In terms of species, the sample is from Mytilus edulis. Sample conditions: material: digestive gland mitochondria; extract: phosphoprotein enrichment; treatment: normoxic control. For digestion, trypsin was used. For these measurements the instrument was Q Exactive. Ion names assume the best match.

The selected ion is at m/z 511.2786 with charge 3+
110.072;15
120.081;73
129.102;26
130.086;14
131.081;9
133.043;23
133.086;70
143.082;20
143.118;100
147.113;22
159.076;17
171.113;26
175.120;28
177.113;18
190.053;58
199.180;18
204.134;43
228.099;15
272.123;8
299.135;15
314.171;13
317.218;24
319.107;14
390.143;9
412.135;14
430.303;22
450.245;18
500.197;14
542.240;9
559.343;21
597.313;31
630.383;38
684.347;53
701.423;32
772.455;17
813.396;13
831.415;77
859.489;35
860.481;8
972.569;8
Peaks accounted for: y1 at 147.113, y2 at 204.134, y3 at 317.218, y4 at 430.303, y5 at 559.343, y6 at 630.383, y7 at 701.423, y8 at 772.455, y9 at 859.489, y10 at 972.569, b2 at 171.113, y1-H2O at 129.102, y1-NH3 at 130.086, b6-H2O at 542.240, b9-H2O at 813.396, a2 at 143.118, int. TG-CO at 131.081, int. AA at 143.082, int. TG at 159.076, int. AAE at 272.123, int. AEL at 314.171, int. TGC(cam) at 319.107, int. TGC(cam)A at 390.143, imm C(cam) at 133.043
Candidates, best first:
1. GITGC(cam)ALSAAAELLGK, probability 0.99
Elemental formula: C65H114N18O22S
Theoretical neutral mass: 1530.8076 Da
Mass error: +4.2 ppm
Matched intensity: 52%
Bonds covered: 11 of 15
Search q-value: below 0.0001
Source protein: TST (MEDL_46902, A0A8S3TKD5)
Location: 252-267
Order not fixed by the main ion series: G1-I2, T3-A6